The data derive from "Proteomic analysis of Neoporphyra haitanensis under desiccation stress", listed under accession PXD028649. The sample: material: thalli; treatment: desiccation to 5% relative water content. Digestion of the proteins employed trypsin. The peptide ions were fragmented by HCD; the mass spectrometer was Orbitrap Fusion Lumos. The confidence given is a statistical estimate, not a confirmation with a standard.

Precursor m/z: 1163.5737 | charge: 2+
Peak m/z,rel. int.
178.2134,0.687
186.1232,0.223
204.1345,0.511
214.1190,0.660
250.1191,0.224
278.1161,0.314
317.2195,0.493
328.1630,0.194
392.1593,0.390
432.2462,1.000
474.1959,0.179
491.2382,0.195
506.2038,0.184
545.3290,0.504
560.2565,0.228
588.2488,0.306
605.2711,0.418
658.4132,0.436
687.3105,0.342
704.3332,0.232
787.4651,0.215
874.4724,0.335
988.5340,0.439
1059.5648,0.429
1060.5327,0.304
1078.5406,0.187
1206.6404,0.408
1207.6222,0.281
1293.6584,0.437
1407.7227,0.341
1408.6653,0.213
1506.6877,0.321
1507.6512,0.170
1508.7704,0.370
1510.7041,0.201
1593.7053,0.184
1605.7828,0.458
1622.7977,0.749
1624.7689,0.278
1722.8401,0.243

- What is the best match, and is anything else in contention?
  VNYNNVNTNSFANSELIDLGK
ID confidence: 0.99
Other contenders: none

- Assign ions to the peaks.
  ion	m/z
a2	186.12
y2	204.13
b2	214.12
internal NY-28	250.12
internal NY	278.12
y3	317.22
internal NNV	328.16
internal NYN	392.16
y4	432.25
b4-17	474.20
internal NYNN	506.20
y5	545.33
b5-17	588.25
b5	605.27
y6	658.41
b6-17	687.31
b6	704.33
y7	787.47
y8	874.47
y9	988.53
y10	1059.56
y11	1206.64
y12	1293.66
y13	1407.72
y14	1508.77
y15-17	1605.78
y15	1622.80

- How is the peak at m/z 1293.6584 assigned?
  The peak at m/z 1293.6584 is assigned to y12, which represents the last 12 residues (SFANSELIDLGK), charge 1+.

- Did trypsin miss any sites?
  Zero missed sites.

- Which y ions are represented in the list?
  y2, y3, y4, y5, y6, y7, y8, y9, y10, y11, y12, y13, y14 and y15.

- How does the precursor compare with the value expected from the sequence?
  Error in ppm: +3.9 (calculated m/z 1163.5691).